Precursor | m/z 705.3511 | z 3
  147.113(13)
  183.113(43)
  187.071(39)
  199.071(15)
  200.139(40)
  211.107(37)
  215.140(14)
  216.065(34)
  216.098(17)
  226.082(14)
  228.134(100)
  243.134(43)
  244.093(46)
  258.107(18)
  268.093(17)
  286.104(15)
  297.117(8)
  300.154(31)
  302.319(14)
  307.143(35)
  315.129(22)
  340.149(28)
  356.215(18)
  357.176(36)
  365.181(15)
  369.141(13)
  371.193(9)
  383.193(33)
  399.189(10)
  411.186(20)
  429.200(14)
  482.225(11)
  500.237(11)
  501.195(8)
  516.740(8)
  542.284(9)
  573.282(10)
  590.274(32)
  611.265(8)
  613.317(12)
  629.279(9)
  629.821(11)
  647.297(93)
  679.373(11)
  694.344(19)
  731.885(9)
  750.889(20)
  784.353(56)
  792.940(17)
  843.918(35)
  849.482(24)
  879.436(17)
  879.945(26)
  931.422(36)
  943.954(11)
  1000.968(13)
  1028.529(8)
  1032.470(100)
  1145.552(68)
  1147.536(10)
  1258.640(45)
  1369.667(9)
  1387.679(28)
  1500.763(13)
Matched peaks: 147.113 = y1+, 187.071 = int. GE, 200.139 = a2+, 211.107 = b2-NH3+, 215.140 = int. IT, 216.098 = int. NE-CO, 226.082 = int. NE-H2O, 228.134 = b2+, 243.134 = int. EL, 244.093 = int. NE, 258.107 = int. EAG, 297.117 = int. NEA-H2O, 300.154 = int. GEL, 307.143 = y2+, 315.129 = int. NEA, 340.149 = b3-NH3+, 356.215 = int. LEL, 357.176 = b3+, 371.193 = int. AGEL, 411.186 = b4-NH3+, 429.200 = int. GELE, 516.740 = y8++, 573.282 = y9++, 590.274 = y4+, 629.821 = y10++, 647.297 = y5+, 694.344 = y11++, 750.889 = y12++, 784.353 = y6+, 843.918 = y14++, 879.436 = y15++, 879.945 = y15++ isotope, 931.422 = y7+, 943.954 = y16++, 1000.968 = y17++, 1032.470 = y8+, 1145.552 = y9+, 1258.640 = y10+, 1369.667 = y11-H2O+, 1387.679 = y11+, 1500.763 = y12+
Proposed sequence: INEAGELELITFHGPWC(cam)K (confidence 0.99)
Mods: carbamidomethylation on C17; Calculated monoisotopic mass: 2113.0303 Da; Precursor mass error: +0.6 ppm; Bond coverage: 15 of 17; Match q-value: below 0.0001

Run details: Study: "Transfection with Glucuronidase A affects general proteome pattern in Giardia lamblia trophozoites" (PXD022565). The sample originates from Giardia duodenalis assemblage B. The sample was digested using trypsin. Acquisition: HCD on Q Exactive HF.